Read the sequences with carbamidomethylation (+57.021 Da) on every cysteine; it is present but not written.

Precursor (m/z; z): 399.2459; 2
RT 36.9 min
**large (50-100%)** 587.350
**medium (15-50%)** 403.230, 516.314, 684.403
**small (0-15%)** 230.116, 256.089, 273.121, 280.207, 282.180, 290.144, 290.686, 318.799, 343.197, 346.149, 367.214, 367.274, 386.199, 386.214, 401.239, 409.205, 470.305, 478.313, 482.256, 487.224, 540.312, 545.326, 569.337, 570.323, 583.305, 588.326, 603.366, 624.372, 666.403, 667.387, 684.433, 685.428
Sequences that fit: {"LPALLDR": "almost certain"}
Modifications: none
Elemental formula: C36H64N10O10
Calculated mass: 796.4807 Da
Share of listed intensity explained: 84%
Bonds covered: 5 of 6
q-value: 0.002
Protein match: 5-methyltetrahydropteroyltriglutamate--homocysteine methyltransferase (metE, Q9AAW1)
Position in protein: 319-325
Organism: Caulobacter vibrioides
Observed mass: 796.477 Da
Peptide ends: one end was not made by the enzyme
Order not fixed by the main ion series: D6-R7
Fragment assignments:
ion	m/z
y2	290.144
y3	403.230
y4	516.314
y5	587.350
y6	684.403
b3	282.180
y2-NH3	273.121
y3-NH3	386.199
y5-H2O	569.337
y5-NH3	570.323
y6-H2O	666.403

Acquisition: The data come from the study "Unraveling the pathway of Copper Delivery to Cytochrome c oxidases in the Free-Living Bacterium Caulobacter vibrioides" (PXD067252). Species sampled: Caulobacter vibrioides NA1000. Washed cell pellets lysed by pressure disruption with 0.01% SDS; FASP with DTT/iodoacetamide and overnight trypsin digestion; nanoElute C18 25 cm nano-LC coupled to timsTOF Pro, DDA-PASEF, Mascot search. Sample conditions: strain: NA1000; material: whole cells. Cleavage enzyme: trypsin. Mass spectrometer used: timsTOF Pro.